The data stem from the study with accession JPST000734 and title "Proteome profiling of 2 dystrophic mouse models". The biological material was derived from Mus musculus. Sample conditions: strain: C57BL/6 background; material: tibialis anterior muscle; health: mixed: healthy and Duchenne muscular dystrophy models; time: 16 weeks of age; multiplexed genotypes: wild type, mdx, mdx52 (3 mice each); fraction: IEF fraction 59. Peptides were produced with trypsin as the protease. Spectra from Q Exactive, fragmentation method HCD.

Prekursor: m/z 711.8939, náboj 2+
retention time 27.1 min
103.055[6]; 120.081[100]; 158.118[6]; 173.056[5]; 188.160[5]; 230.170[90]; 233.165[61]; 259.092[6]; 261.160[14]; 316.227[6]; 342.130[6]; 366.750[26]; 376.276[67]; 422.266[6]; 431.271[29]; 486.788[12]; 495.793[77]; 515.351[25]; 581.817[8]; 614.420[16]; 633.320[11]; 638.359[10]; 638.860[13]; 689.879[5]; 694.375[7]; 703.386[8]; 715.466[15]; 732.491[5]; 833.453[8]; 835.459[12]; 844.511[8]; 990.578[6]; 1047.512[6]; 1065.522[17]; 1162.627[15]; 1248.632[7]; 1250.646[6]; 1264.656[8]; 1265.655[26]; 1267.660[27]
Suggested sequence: FLGDEETVRK[+229.1629]
Chance of being right: 0.99
Modified residues: a TMT 6/10/11-plex tag on K10
Formula: C60[13C]4H104N15[15N]O20
Theoretical neutral mass: 1421.7717 Da
Matched intensity: 76%
Cleavages seen: 6 of 9
Measured neutral mass: 1421.773 Da
Fragment matches: 120.081 imm F, 173.056 internal-GD, 230.170 whole tag, 233.165 a2, 259.092 internal-EE, 261.160 b2, 376.276 y1, 422.266 y5-H2O++, 431.271 y5++, 486.788 y6-H2O++, 495.793 y6++, 515.351 y2-NH3, 581.817 y8++, 614.420 y3-NH3, 638.359 y9++, 638.860 y9++ M+1, 703.386 p-NH3++, 715.466 y4-NH3, 732.491 y4, 844.511 y5-NH3, 990.578 y6, 1047.512 b9, 1162.627 y8